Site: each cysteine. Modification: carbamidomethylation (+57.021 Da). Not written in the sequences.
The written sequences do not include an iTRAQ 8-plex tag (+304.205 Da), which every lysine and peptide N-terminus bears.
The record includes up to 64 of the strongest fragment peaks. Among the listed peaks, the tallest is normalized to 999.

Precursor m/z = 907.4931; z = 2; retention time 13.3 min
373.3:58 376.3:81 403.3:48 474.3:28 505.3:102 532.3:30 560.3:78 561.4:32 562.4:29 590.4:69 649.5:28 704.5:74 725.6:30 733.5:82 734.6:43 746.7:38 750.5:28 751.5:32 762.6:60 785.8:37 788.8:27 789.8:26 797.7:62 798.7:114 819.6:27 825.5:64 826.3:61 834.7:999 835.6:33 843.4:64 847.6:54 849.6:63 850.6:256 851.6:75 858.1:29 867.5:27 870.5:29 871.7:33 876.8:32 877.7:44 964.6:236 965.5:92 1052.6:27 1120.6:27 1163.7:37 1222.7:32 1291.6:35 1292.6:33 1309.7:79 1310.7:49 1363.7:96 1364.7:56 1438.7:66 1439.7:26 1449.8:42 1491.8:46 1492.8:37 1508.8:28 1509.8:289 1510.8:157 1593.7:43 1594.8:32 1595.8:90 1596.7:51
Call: AESGLSDRKDQ
Confidence: very high
PTMs: only the fixed ones
Error: -4.1 ppm
Explained intensity: 46%
Backbone bonds with an ion: 9 of 10
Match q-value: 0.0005
From protein: Protein THEM6 (Them6, Q5XIE1)
Position in protein: 197-207
Residues the ladder does not order: K9-D10
Assigned peaks: y(4) at 850.6, y(6) at 1052.6, y(8) at 1222.7, y(9) at 1309.7, y(10) at 1438.7, b(1) at 376.3, b(2) at 505.3, b(4) at 649.5, b(5) at 762.6, b(6) at 849.6, b(7) at 964.6, b(8) at 1120.6, b(10)^2 at 834.7, y(4) isotope at 851.6, y(9) isotope at 1310.7, y(10) isotope at 1439.7

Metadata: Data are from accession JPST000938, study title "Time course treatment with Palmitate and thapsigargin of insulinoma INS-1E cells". Sample species: Rattus rattus. Conditions of this sample: material: INS-1E insulinoma cells; strain: INS-1E. Cleaved with trypsin. Instrument used: LTQ Orbitrap Velos. Fragmentation used: CID. Fragments were measured at unit resolution, so match them within 0.5 m/z.